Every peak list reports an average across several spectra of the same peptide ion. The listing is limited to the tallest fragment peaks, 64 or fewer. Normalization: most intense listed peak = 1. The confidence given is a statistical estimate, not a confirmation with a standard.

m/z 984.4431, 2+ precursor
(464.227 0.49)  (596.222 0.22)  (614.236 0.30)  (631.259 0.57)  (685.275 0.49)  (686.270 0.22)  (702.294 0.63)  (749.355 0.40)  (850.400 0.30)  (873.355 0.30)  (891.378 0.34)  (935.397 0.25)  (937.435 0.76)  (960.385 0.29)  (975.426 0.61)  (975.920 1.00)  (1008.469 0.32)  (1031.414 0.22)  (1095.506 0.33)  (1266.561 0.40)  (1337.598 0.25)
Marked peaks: y(4) at 464.227 | b(7)-NH3 at 614.236 | b(7) at 631.259 | b(8) at 702.294 | y(7) at 749.355 | y(8) at 850.400 | b(10) at 873.355 | y(19)^2+ at 891.378 | y(9) at 937.435 | b(11) at 960.385 | precursor-H2O^2+ at 975.426 | precursor-NH3^2+ at 975.920 | y(10) at 1008.469 | b(12) at 1031.414 | y(11) at 1095.506 | y(13) at 1266.561 | y(14) at 1337.598
Candidate: VSGDNSAAGNSASTGDLSTEK (90%)
Mods: none; Calculated mass: 1966.8716 Da; Intensity explained: 86%; Cleavages seen: 9 of 20; Residues the ladder does not order: V1-S2, G3-A7, G9-N10, G15-L17, S18-K21

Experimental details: Source species: Zea mays. Fragmentation = CID.